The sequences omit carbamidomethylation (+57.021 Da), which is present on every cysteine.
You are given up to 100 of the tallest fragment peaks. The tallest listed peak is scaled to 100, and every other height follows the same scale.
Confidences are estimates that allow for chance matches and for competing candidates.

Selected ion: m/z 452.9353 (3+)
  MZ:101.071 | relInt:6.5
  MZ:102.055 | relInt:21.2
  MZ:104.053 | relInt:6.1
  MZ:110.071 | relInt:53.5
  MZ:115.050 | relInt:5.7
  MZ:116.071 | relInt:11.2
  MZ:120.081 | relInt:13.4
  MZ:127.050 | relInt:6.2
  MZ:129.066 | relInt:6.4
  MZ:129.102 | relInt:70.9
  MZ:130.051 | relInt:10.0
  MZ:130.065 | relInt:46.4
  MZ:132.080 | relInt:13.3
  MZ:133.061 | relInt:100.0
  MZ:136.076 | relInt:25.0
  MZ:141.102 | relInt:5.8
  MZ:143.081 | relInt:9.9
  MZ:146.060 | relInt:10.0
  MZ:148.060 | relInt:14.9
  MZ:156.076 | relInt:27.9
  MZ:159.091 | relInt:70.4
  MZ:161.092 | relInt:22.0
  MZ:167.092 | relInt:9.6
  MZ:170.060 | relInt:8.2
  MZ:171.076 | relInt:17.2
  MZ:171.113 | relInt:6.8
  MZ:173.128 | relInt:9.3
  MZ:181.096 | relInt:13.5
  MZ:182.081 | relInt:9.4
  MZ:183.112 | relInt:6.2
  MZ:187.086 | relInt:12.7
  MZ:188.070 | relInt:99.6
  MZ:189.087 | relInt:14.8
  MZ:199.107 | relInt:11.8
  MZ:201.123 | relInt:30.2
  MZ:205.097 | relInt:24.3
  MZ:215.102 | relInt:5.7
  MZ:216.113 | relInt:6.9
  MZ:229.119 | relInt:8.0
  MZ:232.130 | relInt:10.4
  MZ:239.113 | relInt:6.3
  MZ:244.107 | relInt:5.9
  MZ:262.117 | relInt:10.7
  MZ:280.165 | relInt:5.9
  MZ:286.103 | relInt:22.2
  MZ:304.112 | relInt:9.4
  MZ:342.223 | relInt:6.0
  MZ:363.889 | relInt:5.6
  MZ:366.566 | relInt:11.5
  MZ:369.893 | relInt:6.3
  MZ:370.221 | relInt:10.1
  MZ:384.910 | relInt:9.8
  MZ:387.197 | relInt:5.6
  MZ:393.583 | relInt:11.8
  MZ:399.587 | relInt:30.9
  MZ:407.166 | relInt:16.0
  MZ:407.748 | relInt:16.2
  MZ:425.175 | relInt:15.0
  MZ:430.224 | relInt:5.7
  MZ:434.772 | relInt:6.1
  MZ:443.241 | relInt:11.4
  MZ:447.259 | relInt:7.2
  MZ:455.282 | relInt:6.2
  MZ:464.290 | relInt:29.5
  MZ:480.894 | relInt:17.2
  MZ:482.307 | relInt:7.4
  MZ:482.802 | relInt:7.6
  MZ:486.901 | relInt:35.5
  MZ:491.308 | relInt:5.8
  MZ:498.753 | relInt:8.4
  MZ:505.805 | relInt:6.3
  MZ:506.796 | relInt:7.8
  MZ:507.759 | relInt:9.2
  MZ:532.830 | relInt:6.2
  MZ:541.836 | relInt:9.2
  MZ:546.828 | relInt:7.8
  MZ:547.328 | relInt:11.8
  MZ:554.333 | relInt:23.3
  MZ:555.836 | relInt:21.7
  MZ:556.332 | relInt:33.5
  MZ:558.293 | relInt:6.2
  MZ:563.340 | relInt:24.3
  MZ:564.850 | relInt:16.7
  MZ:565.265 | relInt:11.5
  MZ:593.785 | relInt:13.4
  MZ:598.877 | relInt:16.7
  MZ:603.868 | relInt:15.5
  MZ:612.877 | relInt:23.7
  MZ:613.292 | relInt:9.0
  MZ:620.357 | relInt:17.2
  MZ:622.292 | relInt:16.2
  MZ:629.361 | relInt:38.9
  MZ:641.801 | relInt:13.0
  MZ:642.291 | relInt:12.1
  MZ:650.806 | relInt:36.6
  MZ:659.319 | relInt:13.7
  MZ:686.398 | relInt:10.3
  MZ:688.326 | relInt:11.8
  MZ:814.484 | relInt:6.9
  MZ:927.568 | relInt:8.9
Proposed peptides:
* RNVSTKKIPTVN: very strong
PTMs: none
Error: -3.3 ppm
Explained intensity: 19%
Cleavages seen: 7 of 11
From protein: SURP and G-patch domain-containing protein 2 (SUGP2, Q8IX01)
Protein's organism: Homo sapiens
Neutral mass: 1355.784 Da
Peptide ends: one end was not made by the enzyme
Peak assignments:
- y1-H2O, 115.050
- y1, 133.061
- y2-NH3, 215.102
- y2, 232.130
- a3, 342.223
- b3, 370.221
- b7 2+, 407.748
- y4, 430.224
- precursor-NH3 3+, 447.259
- b8-H2O 2+, 455.282
- b8 2+, 464.290
- b10-H2O 2+, 554.333
- b5, 558.293
- b10 2+, 563.340
- b11-H2O 2+, 603.868
- b11 2+, 612.877
- b6, 686.398
- b7, 814.484
- b8, 927.568

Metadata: Sample from Homo sapiens. Experimental condition: material: prefrontal cortex, sarkosyl-insoluble filament extract; clinical group: FTLD-TDP type C; extract: sarkosyl-insoluble, chymotrypsin digest; fraction: 1. Peptides were generated by digestion with chymotrypsin. Acquisition: HCD on Q Exactive Plus.